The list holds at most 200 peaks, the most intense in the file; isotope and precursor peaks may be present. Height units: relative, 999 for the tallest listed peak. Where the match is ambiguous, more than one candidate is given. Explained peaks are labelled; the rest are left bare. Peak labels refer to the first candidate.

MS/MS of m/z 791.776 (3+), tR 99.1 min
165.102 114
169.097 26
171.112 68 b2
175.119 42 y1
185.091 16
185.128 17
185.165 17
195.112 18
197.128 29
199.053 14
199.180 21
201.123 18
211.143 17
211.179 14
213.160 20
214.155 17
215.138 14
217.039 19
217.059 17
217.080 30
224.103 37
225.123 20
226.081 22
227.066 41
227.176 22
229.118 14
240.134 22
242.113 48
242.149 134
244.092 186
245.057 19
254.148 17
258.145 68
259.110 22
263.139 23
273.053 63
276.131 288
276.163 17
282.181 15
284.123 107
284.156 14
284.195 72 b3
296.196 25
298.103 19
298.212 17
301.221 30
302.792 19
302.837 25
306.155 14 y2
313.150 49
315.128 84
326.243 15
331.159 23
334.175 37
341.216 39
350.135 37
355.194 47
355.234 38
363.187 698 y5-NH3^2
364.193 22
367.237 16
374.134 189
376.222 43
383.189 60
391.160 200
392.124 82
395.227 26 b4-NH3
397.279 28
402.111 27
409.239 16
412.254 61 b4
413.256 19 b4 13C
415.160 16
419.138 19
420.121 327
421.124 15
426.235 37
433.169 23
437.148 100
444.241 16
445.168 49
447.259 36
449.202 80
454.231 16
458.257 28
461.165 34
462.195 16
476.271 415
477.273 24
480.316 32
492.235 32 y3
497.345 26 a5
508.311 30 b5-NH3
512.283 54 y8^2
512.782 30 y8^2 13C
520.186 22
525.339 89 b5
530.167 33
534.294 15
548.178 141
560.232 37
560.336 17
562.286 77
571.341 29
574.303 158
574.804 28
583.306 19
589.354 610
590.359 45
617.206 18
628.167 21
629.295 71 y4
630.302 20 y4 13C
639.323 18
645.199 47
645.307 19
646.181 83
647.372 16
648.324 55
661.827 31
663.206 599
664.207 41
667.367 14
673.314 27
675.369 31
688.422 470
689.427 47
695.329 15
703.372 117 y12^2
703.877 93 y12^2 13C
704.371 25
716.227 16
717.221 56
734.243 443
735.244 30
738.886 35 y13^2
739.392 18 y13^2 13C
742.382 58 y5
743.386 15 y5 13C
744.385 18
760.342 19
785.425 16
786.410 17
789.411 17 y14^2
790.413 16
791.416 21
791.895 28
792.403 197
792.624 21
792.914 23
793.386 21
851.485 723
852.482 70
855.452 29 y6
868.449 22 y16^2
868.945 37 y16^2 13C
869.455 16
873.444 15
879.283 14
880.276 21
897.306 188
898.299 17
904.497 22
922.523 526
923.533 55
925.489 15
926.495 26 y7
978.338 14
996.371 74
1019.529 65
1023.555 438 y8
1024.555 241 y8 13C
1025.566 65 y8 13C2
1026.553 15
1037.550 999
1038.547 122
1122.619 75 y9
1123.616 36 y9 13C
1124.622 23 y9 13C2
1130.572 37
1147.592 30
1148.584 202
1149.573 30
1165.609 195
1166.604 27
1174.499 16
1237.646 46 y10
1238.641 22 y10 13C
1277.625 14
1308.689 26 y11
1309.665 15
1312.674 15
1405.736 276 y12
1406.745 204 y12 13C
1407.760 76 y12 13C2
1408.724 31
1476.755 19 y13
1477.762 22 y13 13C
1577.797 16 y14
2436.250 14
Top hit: AVLQLLGTTAPADVPALLHWMR (prob. 99%)
Mods: none
Monoisotopic mass: 2372.3039 Da
Matched intensity: 23%
Cleavages seen: 19 of 21
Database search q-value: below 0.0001
Organism: Mus musculus
Observed mass: 2372.306 Da
Order not shown by the fragments: A1-V2, G7-T8

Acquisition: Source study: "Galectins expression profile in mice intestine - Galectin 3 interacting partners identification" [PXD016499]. Sample origin: Mus musculus. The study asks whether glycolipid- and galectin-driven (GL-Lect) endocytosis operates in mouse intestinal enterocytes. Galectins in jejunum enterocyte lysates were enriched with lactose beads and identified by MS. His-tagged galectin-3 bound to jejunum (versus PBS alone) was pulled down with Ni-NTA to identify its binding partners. The sample: strain: C57BL/6; material: jejunum enterocytes. The enzyme used for digestion was trypsin. The method of fragmentation was HCD.